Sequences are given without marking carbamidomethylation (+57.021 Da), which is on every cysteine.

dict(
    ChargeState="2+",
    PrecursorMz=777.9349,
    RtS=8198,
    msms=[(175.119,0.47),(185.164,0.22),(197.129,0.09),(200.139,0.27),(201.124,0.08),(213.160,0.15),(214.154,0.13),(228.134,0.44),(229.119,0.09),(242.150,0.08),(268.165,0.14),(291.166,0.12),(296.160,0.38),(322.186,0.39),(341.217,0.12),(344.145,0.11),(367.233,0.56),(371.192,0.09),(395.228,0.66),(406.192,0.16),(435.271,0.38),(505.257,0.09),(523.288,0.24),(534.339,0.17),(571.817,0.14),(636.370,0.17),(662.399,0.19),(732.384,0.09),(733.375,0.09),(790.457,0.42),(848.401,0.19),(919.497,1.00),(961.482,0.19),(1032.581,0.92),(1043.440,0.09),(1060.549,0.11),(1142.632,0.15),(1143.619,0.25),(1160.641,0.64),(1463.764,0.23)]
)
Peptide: [Gln->pyro-Glu]-QALVQIEQQVLFR (confidence 0.99)
Formula: C71H115N19O20
Share of listed intensity explained: 83%
Backbone bonds with an ion: 10 of 12
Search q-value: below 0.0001
Source protein: Type I secretion outer membrane protein, TolC family (SPO1240, Q5LU19)
Species: Ruegeria pomeroyi
Precursor neutral mass: 1553.855 Da
What each peak is:
| m/z | ion |
|---|---|
| 919.50 | y7 |
| 1032.58 | y8 |
| 395.23 | b4 |
| 1160.64 | y9 |
| 367.23 | a4 |
| 175.12 | y1 |
| 228.13 | internal VQ |
| 790.46 | y6 |
| 322.19 | y2 |
| 435.27 | y3 |
| 296.16 | b3 |
| 200.14 | internal VQ-CO |
| 1143.62 | y9-NH3 |
| 523.29 | b5 |
| 185.16 | internal LV-CO |
| 662.40 | y5 |
| 636.37 | b6 |
| 534.34 | y4 |
| 213.16 | internal LV |
| 1142.63 | y9-H2O |
| 571.82 | y9-H2O^2+ |
| 268.17 | a3 |
| 214.15 | internal QI-CO |
| 341.22 | internal LVQ |
| 371.19 | internal QIE |
| 242.15 | internal QI |
Probable co-eluting peptide: APDAGLMGDGTGILVIDDLVDSGK (3+, m/z 777.06): y3 291.17, y4 406.19, y5 505.26, y7 733.38, y8 848.40, y9 961.48, b12 1043.44, y10 1060.55

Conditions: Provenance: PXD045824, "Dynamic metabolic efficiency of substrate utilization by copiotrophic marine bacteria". Species in the dataset: Alteromonas macleodii and Ruegeria pomeroyi DSS-3. Experimental condition: strain: DSS-3; material: cells; medium: acetate. Cleavage enzyme: trypsin. The instrument was Orbitrap Fusion.